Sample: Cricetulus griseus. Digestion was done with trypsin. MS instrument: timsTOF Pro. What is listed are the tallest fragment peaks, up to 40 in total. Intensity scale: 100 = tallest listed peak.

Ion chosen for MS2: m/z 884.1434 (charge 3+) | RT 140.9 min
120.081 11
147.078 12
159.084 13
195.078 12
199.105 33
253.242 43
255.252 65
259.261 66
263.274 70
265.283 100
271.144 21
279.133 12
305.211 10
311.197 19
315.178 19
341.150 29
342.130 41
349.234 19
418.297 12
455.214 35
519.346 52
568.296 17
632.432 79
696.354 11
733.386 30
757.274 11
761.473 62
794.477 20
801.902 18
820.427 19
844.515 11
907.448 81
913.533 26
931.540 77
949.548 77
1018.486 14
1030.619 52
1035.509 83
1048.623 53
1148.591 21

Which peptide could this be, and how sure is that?
[TMTpro]-TLIETSVPEDLIQSSSTEQLR, confident, 99%

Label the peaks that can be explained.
{"342.130": "internal-PED", "455.214": "internal-PEDL", "519.346": "b2", "568.296": "internal-PEDLI", "632.432": "b3", "696.354": "internal-PEDLIQ", "733.386": "y6", "761.473": "b4", "801.902": "y14 2+", "844.515": "b5-H2O", "907.448": "y8", "931.540": "b6-H2O", "949.548": "b6", "1018.486": "y9-NH3", "1030.619": "b7-H2O", "1035.509": "y9", "1048.623": "b7", "1148.591": "y10"}

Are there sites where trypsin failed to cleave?
No missed sites.

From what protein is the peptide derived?
Dual E2 ubiquitin-conjugating enzyme/E3 ubiquitin-protein ligase BIRC6 (Birc6, A0A9J7GBH6), residues 2018 to 2038 (other genes whose proteins hold it: 1).